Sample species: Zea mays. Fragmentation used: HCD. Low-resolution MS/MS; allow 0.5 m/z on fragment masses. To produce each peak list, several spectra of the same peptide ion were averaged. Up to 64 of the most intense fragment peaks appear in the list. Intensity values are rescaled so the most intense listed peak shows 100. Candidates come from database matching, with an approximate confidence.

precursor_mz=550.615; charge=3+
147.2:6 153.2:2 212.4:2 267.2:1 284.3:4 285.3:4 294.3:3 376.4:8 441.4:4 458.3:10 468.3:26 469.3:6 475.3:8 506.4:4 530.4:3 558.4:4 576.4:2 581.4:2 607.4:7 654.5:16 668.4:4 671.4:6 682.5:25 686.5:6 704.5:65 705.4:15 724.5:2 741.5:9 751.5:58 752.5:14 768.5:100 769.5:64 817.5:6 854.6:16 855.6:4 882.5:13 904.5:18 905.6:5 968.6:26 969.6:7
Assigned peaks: y1 +K 147.2, y2 +F 294.3, y5 +M[Oxidation]ET 671.4, y6 +P 768.5, y7²⁺ +L 441.4, y8 +S 968.6, b2 +RQ 285.3, b6 682.5, b8 +SL 882.5, y4-H2O 506.4, b2-H2O 267.2, b4-H2O 468.3, a4 458.3, a6 654.5, a7 741.5, a8 854.6, b7-H2O or y6-NH3 751.5, y8 iso1 969.6
Possible peptides:
* RQNSPVSLPM[Oxidation]ETFK (near certain, 99%)
Modifications: oxidation on M10
Elemental formula: C71H116N20O23S
Monoisotopic mass: 1648.8243 Da
Share of listed intensity explained: 57%
Cleavages seen: 7 of 13